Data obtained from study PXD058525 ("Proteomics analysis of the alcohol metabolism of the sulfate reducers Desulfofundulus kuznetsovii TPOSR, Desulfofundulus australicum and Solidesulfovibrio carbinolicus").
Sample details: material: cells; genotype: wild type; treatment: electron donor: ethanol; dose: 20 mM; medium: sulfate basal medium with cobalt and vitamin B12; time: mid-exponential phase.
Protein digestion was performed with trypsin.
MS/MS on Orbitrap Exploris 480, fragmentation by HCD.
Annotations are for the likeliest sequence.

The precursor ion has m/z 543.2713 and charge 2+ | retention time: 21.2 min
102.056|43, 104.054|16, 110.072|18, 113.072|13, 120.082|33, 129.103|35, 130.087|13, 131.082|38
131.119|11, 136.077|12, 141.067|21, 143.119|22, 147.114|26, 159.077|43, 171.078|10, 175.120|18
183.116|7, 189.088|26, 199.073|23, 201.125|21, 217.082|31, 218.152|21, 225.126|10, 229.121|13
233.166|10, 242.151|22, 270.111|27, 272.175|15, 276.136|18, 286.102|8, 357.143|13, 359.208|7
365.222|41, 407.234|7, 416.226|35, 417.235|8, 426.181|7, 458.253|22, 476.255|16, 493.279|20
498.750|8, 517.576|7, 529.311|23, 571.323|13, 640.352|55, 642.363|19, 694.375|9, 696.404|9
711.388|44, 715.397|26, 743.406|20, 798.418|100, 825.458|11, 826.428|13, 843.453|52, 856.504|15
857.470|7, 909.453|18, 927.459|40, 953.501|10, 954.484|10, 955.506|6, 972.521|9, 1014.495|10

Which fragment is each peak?
147.114 (y1 +K), 218.152 (y2 +A), 365.222 (y3 +F), 493.279 (y4 +Q), 640.352 (y5 +F), 711.388 (y6 +A), 798.418 (y7 +S), 927.459 (y8 +E), 1014.495 (y9 +S), 159.077 (b2 +AS), 129.103 (y1-H2O), 130.087 (y1-NH3), 201.125 (y2-NH3), 476.255 (y4-NH3), 909.453 (y8-H2O), 498.750 (y9-H2O²⁺), 141.067 (b2-H2O), 270.111 (b3-H2O), 357.143 (b4-H2O), 131.082 (a2), 189.088 (internal SE-CO), 199.073 (internal SE-H2O), 217.082 (internal SE), 276.136 (internal FQ), 102.056 (immonium E), 120.082 (immonium F)

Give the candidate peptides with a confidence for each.
ASESAFQFAK (99%)
Another precursor seems to contribute: IQQWLGPSR [z=2] - 175.120 (y1), 242.151 (b2), 359.208 (y3), 416.226 (y4), 529.311 (y5), 715.397 (y6), 843.453 (y7)